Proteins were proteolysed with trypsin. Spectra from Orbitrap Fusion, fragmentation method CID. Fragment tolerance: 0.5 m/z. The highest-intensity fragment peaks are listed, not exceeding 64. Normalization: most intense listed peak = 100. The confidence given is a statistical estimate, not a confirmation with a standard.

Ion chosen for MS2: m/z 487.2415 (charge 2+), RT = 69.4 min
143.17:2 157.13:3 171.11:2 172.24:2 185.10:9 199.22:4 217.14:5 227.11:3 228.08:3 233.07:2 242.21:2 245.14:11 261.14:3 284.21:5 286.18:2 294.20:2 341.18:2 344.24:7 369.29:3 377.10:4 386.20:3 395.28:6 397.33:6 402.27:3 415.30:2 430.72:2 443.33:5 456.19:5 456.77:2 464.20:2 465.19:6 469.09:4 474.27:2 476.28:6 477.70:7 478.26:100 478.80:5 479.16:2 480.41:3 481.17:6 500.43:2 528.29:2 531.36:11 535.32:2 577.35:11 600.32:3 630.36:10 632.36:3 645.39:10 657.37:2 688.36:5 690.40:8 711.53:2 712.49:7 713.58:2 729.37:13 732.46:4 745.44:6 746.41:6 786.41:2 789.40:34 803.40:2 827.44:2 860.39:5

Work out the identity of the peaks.
- 157.13: a2
- 185.10: b2
- 286.18: b3
- 294.20: y2
- 478.26: parent-H2O++
- 688.36: y5
- 789.40: y6
- 827.44: b7
- 860.39: y7

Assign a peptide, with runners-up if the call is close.
LATC(cam)SFFK
Probability: 99%
Lower-ranked matches: none close